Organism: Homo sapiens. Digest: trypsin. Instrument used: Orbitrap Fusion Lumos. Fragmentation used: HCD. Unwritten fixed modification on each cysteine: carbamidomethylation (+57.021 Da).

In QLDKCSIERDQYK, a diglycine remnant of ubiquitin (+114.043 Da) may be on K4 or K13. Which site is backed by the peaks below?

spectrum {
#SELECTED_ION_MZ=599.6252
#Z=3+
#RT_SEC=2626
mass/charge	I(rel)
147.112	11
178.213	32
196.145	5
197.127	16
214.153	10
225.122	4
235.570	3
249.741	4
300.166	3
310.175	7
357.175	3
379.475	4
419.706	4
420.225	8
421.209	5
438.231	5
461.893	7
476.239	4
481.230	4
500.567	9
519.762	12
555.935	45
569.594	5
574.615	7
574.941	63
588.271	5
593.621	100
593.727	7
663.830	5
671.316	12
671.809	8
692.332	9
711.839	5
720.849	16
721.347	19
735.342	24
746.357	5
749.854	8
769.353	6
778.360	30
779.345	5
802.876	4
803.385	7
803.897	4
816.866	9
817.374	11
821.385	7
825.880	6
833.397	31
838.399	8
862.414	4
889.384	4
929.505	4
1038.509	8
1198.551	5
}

Take y1 at 147.112, y8++ at 519.762 and y8 at 1038.509: this evidence fits K4 and not K13. The site is K4, and the peptide is written QLDK[GG]CSIERDQYK.

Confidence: secure, 99%
Matched peaks:
y1: 147.11
y2: 310.18
y3: 438.23
y6: 838.40
y6++: 419.71
y7++: 476.24
y8: 1038.51
y8++: 519.76
y9: 1198.55
y10++: 720.85
y11++: 778.36
b3: 357.18
b4++: 300.17
b12++: 825.88
y3-H2O: 420.23
y3-NH3: 421.21
y5-NH3: 692.33
y6-NH3: 821.39
y10-H2O++: 711.84
y11-H2O++: 769.35
b2-NH3: 225.12
b10-H2O++: 671.32
b10-NH3++: 671.81
b11-H2O++: 735.34
b12-H2O++: 816.87
b12-NH3++: 817.37
a2: 214.15
precursor-H2O+++: 593.62
y10++ isotope: 721.35